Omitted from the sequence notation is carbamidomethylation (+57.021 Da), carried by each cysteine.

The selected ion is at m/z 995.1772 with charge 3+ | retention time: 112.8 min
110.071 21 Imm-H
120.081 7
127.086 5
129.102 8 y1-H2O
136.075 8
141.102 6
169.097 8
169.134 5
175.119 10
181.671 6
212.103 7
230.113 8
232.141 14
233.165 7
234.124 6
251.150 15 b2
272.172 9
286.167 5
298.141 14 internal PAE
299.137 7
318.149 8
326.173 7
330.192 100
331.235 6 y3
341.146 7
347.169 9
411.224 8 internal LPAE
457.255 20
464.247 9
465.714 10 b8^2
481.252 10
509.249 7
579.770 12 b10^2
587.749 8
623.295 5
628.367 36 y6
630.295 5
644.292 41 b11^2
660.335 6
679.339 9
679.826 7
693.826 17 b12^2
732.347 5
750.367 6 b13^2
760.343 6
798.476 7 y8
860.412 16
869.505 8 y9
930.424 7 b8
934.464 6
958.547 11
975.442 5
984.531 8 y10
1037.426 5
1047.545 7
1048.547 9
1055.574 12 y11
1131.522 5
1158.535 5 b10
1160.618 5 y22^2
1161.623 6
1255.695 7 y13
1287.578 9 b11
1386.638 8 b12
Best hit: IHNQGNHELDEVITQSLADAGLPAELAK
Confidence in the match: very high, 99%
Molecular formula: C128H207N37O45
Theoretical neutral mass: 2982.5047 Da
Mass error: +1.7 ppm

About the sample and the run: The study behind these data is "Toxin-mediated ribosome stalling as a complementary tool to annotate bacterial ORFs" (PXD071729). The sample under study is from Mycobacterium tuberculosis H37Rv. The enzyme used for digestion was trypsin. What were the spectra measured on? Orbitrap Eclipse.